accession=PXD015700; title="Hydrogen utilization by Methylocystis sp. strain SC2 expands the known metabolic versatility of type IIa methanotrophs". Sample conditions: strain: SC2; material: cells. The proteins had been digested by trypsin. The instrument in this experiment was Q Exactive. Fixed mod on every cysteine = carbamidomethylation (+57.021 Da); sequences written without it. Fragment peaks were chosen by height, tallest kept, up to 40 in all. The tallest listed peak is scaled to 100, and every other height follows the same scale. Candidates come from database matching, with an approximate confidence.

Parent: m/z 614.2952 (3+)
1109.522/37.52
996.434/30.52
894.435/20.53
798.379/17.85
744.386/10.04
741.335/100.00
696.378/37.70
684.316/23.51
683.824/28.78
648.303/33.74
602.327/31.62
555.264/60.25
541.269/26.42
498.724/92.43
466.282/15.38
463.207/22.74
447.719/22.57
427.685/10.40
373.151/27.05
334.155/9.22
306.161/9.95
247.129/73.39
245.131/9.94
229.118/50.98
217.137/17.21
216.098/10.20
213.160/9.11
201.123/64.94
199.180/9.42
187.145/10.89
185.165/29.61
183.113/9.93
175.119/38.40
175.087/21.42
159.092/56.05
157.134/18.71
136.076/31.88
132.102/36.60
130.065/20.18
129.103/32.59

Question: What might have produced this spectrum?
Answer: KEDAASDHAAIWADIDL, near certain

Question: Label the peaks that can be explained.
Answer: 132.102 -> y1; 247.129 -> y2; 427.685 -> b8(2+); 463.207 -> b9(2+); 996.434 -> b10; 498.724 -> b10(2+); 1109.522 -> b11; 555.264 -> b11(2+); 648.303 -> b12(2+); 683.824 -> b13(2+); 741.335 -> b14(2+); 229.118 -> y2-18; 373.151 -> int. WAD; 159.092 -> immonium W